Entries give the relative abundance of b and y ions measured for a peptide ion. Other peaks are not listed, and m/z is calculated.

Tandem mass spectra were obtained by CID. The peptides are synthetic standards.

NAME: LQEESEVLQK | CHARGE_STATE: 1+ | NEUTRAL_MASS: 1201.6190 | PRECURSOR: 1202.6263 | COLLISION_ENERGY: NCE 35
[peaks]
815.378; 100.0 "b7+"
928.462; 80.0 "b8+"
487.324; 76.0 "y4+"
703.398; 76.0 "y6+"
961.484; 76.0 "y8+"
832.441; 60.0 "y7+"
1056.521; 47.0 "b9+"
716.310; 41.0 "b6+"
388.255; 39.0 "y3+"
500.235; 28.0 "b4+"
616.366; 27.0 "y5+"
587.267; 12.0 "b5+"
371.193; 11.0 "b3+"
1089.542; 9.0 "y9+"

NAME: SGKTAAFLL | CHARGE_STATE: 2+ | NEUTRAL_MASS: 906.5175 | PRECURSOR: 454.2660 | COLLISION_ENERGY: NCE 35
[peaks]
388.719; 100.0 "b8++"
776.430; 63.0 "b8+"
663.346; 48.0 "b7+"
445.241; 22.0 "b5+"
245.186; 18.0 "y2+"
516.278; 13.0 "b6+"
273.156; 10.0 "b3+"
392.254; 9.0 "y3+"
132.102; 5.0 "y1+"
332.177; 5.0 "b7++"
463.292; 3.0 "y4+"
635.376; 2.0 "y6+"
763.471; 2.0 "y7+"
410.750; 1.0 "y8++"

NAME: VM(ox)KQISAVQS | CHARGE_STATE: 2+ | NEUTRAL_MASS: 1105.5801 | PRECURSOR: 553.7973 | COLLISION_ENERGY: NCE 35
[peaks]
501.276; 100.0 "b9++"
873.486; 54.0 "b8+"
616.349; 35.0 "b5+"
491.246; 26.0 "y5+"
774.418; 20.0 "b7+"
234.108; 17.0 "y2+"
860.484; 17.0 "y8+"
437.247; 14.0 "b8++"
703.381; 11.0 "b6+"
504.263; 10.0 "y9++"
503.265; 9.0 "b4+"
333.177; 8.0 "y3+"
247.111; 6.0 "b2+"
404.214; 5.0 "y4+"
604.330; 5.0 "y6+"
375.206; 4.0 "b3+"
430.745; 4.0 "y8++"
732.389; 4.0 "y7+"
387.713; 3.0 "b7++"

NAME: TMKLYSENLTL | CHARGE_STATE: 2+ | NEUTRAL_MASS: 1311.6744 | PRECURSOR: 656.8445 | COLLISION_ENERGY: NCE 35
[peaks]
591.297; 100.0 "b10++"
1080.594; 66.0 "y9+"
637.338; 64.0 "b5+"
233.150; 27.0 "y2+"
676.351; 23.0 "y6+"
853.412; 23.0 "b7+"
540.800; 21.0 "y9++"
952.499; 14.0 "y8+"
460.277; 11.0 "y4+"
474.274; 11.0 "b4+"
839.415; 11.0 "y7+"
967.455; 10.0 "b8+"
724.370; 9.0 "b6+"
361.190; 7.0 "b3+"
1181.587; 6.0 "b10+"
589.319; 5.0 "y5+"
484.231; 4.0 "b8++"
346.234; 3.0 "y3+"
606.321; 2.0 "y10++"
427.210; 1.0 "b7++"

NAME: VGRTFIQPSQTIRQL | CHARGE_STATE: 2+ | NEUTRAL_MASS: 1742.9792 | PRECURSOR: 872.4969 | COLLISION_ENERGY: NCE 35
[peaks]
742.920; 100.0 "b13++"
942.537; 86.0 "y8+"
802.457; 68.0 "b7+"
806.950; 42.0 "b14++"
1070.595; 32.0 "y9+"
794.452; 22.0 "y13++"
1431.795; 20.0 "y12+"
674.398; 19.0 "b6+"
1330.748; 17.0 "y11+"
1183.679; 15.0 "y10+"
1328.732; 12.0 "b12+"
1114.600; 11.0 "b10+"
313.198; 9.0 "b3+"
665.878; 9.0 "y11++"
1215.648; 9.0 "b11+"
561.314; 8.0 "b5+"
758.452; 8.0 "y6+"
416.262; 7.0 "y3+"
630.393; 7.0 "y5+"
845.484; 7.0 "y7+"
529.346; 6.0 "y4+"
414.246; 5.0 "b4+"
822.963; 5.0 "y14++"
986.542; 5.0 "b9+"
608.328; 3.0 "b11++"
664.870; 3.0 "b12++"
899.510; 3.0 "b8+"
471.772; 2.0 "y8++"
401.732; 1.0 "b7++"
493.775; 1.0 "b9++"

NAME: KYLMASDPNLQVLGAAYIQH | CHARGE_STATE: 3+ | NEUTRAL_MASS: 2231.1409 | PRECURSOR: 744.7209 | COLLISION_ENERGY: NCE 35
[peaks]
759.378; 100.0 "y7+"
836.940; 84.0 "b16++"
680.850; 78.0 "b12++"
560.283; 50.0 "y4+"
631.320; 50.0 "y5+"
872.462; 49.0 "y8+"
801.421; 44.0 "b15++"
918.472; 35.0 "b17++"
702.357; 29.0 "y6+"
765.903; 19.0 "b14++"
975.014; 18.0 "b18++"
971.531; 17.0 "y9+"
1039.043; 14.0 "b19++"
397.219; 12.0 "y3+"
694.359; 9.0 "b6+"
567.287; 8.0 "b10++"
607.327; 8.0 "b5+"
809.386; 8.0 "b7+"
1052.530; 7.0 "y19++"
712.388; 6.0 "y13++"
536.290; 5.0 "b4+"
663.862; 5.0 "y12++"
1099.589; 5.0 "y10+"
1133.566; 5.0 "b10+"
405.250; 4.0 "b3+"
436.735; 4.0 "y8++"
486.269; 4.0 "y9++"
1020.482; 4.0 "b9+"
1261.625; 4.0 "b11+"
284.135; 3.0 "y2+"
550.298; 3.0 "y10++"
606.840; 3.0 "y11++"
737.392; 3.0 "b13++"
1360.693; 3.0 "b12+"
453.723; 2.0 "b8++"
769.902; 2.0 "y14++"
813.418; 2.0 "y15++"
848.936; 2.0 "y16++"
906.439; 2.0 "b8+"
914.457; 2.0 "y17++"
970.999; 1.0 "y18++"
1473.777; 1.0 "b13+"

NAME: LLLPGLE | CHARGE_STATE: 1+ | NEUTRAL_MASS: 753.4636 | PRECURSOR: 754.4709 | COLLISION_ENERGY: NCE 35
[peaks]
415.219; 100.0 "y4+"
607.418; 25.0 "b6+"
528.303; 17.0 "y5+"
494.334; 4.0 "b5+"
261.145; 3.0 "y2+"

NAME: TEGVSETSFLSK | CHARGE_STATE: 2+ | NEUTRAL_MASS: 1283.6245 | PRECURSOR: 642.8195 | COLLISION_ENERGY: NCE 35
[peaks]
898.452; 100.0 "y8+"
1054.542; 44.0 "y10+"
811.420; 20.0 "y7+"
387.187; 18.0 "b4+"
682.377; 14.0 "y6+"
288.119; 11.0 "b3+"
231.098; 9.0 "b2+"
581.329; 9.0 "y5+"
603.262; 9.0 "b6+"
494.297; 7.0 "y4+"
997.520; 7.0 "y9+"
592.296; 5.0 "y11++"
704.310; 5.0 "b7+"
791.342; 5.0 "b8+"
234.145; 4.0 "y2+"
474.219; 4.0 "b5+"
527.774; 4.0 "y10++"
1051.494; 4.0 "b10+"
1138.526; 4.0 "b11+"
341.692; 3.0 "y6++"
347.229; 3.0 "y3+"
938.410; 2.0 "b9+"
499.264; 1.0 "y9++"

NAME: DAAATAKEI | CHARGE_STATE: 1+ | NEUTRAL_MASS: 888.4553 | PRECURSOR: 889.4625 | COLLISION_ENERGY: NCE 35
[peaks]
758.368; 100.0 "b8+"
501.230; 25.0 "b6+"
774.436; 19.0 "y8+"
389.239; 15.0 "y3+"
629.325; 12.0 "b7+"
430.193; 10.0 "b5+"
561.324; 9.0 "y5+"
632.361; 7.0 "y6+"
460.277; 6.0 "y4+"
703.398; 6.0 "y7+"
329.146; 3.0 "b4+"

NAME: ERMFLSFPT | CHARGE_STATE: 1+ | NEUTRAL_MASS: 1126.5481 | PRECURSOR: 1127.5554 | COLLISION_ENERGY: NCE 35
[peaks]
998.513; 100.0 "y8+"
1008.497; 42.0 "b8+"
911.444; 41.0 "b7+"
764.376; 13.0 "b6+"
677.344; 10.0 "b5+"
711.371; 5.0 "y6+"
564.303; 4.0 "y5+"
417.191; 3.0 "b3+"
364.187; 2.0 "y3+"
451.219; 2.0 "y4+"

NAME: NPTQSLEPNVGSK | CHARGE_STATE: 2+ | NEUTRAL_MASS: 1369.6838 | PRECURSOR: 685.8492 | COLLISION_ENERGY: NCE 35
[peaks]
601.330; 100.0 "y6+"
930.489; 77.0 "y9+"
730.373; 47.0 "y7+"
628.828; 41.0 "y12++"
770.368; 38.0 "b7+"
843.457; 29.0 "y8+"
1058.548; 29.0 "y10+"
580.301; 21.0 "y11++"
291.166; 14.0 "y3+"
441.209; 13.0 "b4+"
641.325; 12.0 "b6+"
1080.532; 11.0 "b10+"
1159.595; 10.0 "y11+"
528.241; 9.0 "b5+"
212.103; 6.0 "b2+"
234.145; 5.0 "y2+"
313.151; 5.0 "b3+"
390.235; 4.0 "y4+"
529.777; 4.0 "y10++"
504.278; 2.0 "y5+"
981.464; 2.0 "b9+"
1137.553; 2.0 "b11+"
1224.585; 2.0 "b12+"
867.421; 1.0 "b8+"

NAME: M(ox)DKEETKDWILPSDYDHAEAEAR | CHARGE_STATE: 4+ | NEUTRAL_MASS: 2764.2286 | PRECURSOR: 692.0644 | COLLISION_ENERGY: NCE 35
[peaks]
680.792; 100.0 "y12++"
737.334; 54.0 "y13++"
646.315; 20.0 "y6+"
793.876; 16.0 "y14++"
632.265; 13.0 "y11++"
840.701; 13.0 "b21+++"
531.236; 11.0 "y9++"
649.250; 10.0 "b5+"
703.337; 10.0 "b11++"
886.916; 10.0 "y15++"
246.156; 9.0 "y2+"
672.653; 9.0 "y17+++"
497.213; 8.0 "b8++"
575.278; 8.0 "y5+"
590.253; 8.0 "b9++"
852.893; 8.0 "b14++"
944.429; 8.0 "y16++"
706.336; 7.0 "y18+++"
783.374; 7.0 "y7+"
792.364; 7.0 "y20+++"
878.392; 6.0 "b7+"
392.191; 5.0 "y7++"
707.314; 5.0 "b17+++"
750.297; 5.0 "b6+"
795.379; 5.0 "b13++"
835.063; 5.0 "y21+++"
446.236; 4.0 "y4+"
774.007; 4.0 "b19+++"
898.401; 4.0 "y8+"
991.938; 4.0 "b16++"
993.419; 4.0 "b8+"
300.139; 3.0 "y8+++"
454.197; 3.0 "y12+++"
520.207; 3.0 "b4+"
588.749; 3.0 "y10++"
591.613; 3.0 "y15+++"
623.285; 3.0 "b15+++"
730.993; 3.0 "b18+++"
751.863; 3.0 "b12++"
1360.576; 3.0 "y12+"
439.700; 2.0 "b7++"
491.892; 2.0 "y13+++"
629.955; 2.0 "y16+++"
797.686; 2.0 "b20+++"
1061.465; 2.0 "y9+"
1405.667; 2.0 "b11+"
391.165; 1.0 "b3+"
393.838; 1.0 "b9+++"
449.704; 1.0 "y8++"
568.931; 1.0 "b14+++"
661.628; 1.0 "b16+++"
873.405; 1.0 "y22+++"
1292.583; 1.0 "b10+"